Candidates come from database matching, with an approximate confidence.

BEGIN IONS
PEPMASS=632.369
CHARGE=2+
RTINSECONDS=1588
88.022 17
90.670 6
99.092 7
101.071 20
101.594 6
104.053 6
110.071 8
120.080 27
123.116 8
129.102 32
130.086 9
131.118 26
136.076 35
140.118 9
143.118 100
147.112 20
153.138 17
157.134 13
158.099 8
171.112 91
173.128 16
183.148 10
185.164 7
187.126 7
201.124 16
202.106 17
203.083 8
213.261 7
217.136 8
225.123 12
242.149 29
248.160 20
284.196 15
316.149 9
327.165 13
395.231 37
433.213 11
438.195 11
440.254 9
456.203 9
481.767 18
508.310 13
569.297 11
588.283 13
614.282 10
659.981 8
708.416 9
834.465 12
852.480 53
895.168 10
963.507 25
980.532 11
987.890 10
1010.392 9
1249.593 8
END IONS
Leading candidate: AVLQGSSLLFTK
Confidence: confident, 99%
Alternatives: none in contention
Modified residues: none | Formula: C58H98N14O17 | Calculated mass: 1262.7234 Da | Intensity explained: 59% | Bonds covered: 7 of 11 | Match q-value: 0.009 | Species: Homo sapiens | Precursor neutral mass: 1262.723 Da
Fragment matches:
* 101.071 = immonium Q
* 120.080 = immonium F
* 129.102 = y(1)-H2O
* 130.086 = y(1)-NH3
* 143.118 = a(2)
* 147.112 = y(1)
* 171.112 = b(2)
* 173.128 = internal-SL-CO
* 201.124 = internal-SL
* 242.149 = internal-LQ
* 248.160 = y(2)
* 284.196 = b(3)
* 395.231 = y(3)
* 481.767 = y(9)-H2O²⁺
* 508.310 = y(4)
* 834.465 = y(8)-H2O
* 852.480 = y(8)
* 963.507 = y(9)-NH3
* 980.532 = y(9)

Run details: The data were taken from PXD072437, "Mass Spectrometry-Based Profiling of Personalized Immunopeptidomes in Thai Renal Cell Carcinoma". The sample was prepared from Homo sapiens. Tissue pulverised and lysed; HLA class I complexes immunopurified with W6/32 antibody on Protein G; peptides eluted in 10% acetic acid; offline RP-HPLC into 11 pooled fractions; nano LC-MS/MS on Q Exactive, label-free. Conditions of this sample: material: kidney tumour tissue; clinical group: renal cell carcinoma; extract: HLA class I immunopeptides (W6/32 immunoprecipitation); fraction: 5. The peptides were not produced by a protease digestion step. Measurements were performed with Q Exactive HF as the instrument.